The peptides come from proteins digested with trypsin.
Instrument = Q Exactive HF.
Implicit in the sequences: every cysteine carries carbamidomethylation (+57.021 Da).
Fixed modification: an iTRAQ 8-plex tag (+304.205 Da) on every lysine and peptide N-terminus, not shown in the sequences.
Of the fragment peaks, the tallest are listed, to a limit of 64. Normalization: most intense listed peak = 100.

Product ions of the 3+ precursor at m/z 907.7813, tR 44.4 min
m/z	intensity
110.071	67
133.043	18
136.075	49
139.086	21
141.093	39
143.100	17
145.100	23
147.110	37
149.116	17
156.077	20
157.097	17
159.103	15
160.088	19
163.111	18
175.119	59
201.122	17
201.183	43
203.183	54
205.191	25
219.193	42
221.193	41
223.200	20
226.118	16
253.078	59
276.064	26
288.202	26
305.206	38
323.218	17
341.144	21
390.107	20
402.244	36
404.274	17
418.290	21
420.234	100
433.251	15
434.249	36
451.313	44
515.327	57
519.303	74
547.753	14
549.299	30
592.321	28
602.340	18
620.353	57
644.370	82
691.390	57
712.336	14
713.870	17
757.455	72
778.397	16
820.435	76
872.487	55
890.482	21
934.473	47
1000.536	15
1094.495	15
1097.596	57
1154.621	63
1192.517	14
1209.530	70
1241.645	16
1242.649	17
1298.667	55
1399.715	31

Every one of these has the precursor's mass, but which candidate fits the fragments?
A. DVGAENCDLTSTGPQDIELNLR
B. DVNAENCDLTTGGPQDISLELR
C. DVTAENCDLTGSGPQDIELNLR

Selected: C, DVTAENCDLTGSGPQDIELNLR. Matched b and y ions per candidate: 13 for A, 4 for B and 22 for C.

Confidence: near certain
Labelled peaks: 175.119 = y1; 288.202 = y2; 402.244 = y3; 515.327 = y4; 644.370 = y5; 757.455 = y6; 872.487 = y7; 1000.536 = y8; 1097.596 = y9; 549.299 = y9^2; 1154.621 = y10; 1241.645 = y11; 1298.667 = y12; 1399.715 = y13; 420.234 = b1; 519.303 = b2; 620.353 = b3; 691.390 = b4; 820.435 = b5; 934.473 = b6; 1094.495 = b7; 1209.530 = b8; 602.340 = b3-H2O; 1192.517 = b8-NH3; 201.122 = internal VT; 226.118 = internal PQ; 276.064 = internal CD; 341.144 = internal PQD; 390.107 = internal NCD; 133.043 = imm(C(cam)); 1242.649 = y11 M+1